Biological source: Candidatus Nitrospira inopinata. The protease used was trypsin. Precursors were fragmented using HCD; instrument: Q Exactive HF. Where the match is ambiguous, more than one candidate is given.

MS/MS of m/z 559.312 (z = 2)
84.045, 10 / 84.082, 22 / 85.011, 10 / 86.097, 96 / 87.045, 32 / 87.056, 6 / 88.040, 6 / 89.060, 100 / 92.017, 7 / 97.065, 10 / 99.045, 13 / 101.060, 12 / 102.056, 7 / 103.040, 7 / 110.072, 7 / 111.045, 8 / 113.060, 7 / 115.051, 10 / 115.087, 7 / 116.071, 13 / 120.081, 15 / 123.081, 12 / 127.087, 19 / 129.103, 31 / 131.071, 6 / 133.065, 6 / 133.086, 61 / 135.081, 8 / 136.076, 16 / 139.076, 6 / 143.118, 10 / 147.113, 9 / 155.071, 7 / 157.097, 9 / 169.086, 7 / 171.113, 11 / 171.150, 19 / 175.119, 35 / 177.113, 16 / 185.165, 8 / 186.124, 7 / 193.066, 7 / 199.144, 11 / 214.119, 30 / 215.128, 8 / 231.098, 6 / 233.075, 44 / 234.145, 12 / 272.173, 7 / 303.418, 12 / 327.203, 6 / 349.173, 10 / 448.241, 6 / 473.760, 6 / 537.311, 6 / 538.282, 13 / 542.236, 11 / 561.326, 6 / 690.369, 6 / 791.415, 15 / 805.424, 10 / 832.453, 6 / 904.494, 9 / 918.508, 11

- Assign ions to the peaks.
  147.113 -> y1 +K, 234.145 -> y2 +S, 349.173 -> y3 +D, 448.241 -> y4 +V, 561.326 -> y5 +L, 690.369 -> y6 +E, 791.415 -> y7 +T, 904.494 -> y8 +L, 115.051 -> b1 +[Carbamyl]-A, 214.119 -> b2 +V, 327.203 -> b3 +L, 129.103 -> y1-H2O, 87.056 -> a1, 186.124 -> a2, 84.045 -> imm. E-H2O, 84.082 -> imm. K-NH3, 86.097 -> imm. L/I, 88.040 -> imm. D, 102.056 -> imm. E

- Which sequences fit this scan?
  [Carbamyl]-AVLTELVDSK
Estimated probability: 0.85
Close rivals: none in contention

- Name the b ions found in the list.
  b1, b2 and b3.